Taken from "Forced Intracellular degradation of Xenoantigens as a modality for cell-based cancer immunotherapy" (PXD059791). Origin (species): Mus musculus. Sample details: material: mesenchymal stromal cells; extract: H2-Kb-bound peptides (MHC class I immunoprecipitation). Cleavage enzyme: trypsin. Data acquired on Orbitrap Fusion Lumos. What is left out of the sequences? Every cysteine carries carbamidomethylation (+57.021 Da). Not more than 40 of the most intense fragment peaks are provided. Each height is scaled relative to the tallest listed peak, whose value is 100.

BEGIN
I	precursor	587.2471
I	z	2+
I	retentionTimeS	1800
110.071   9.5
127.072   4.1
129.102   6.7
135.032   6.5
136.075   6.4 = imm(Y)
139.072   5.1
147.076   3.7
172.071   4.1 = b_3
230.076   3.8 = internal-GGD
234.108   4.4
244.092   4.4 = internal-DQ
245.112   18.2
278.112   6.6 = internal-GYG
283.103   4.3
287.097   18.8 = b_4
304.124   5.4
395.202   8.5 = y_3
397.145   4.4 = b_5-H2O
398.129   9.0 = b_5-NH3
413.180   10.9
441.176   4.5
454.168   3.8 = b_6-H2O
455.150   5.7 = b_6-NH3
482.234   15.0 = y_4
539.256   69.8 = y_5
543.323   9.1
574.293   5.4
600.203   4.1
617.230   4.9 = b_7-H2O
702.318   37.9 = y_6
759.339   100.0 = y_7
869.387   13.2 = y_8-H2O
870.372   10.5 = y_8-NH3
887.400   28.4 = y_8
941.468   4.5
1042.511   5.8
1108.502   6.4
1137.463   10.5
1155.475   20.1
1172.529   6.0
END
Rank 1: GGGDQGYGSGRY
Est. probability: 0.99
Modified residues: none; Chemical formula: C48H68N16O19; Calculated mass: 1172.4847 Da; Error: -4.3 ppm; Matched intensity: 70%; Bond coverage: 7 of 11; From protein: RNA-binding protein 3 (Rbm3, O89086); Organism: Mus musculus; Neutral mass: 1172.480 Da; Cleavage: one end was not made by the enzyme; Residues whose order the peaks leave open: G10-Y12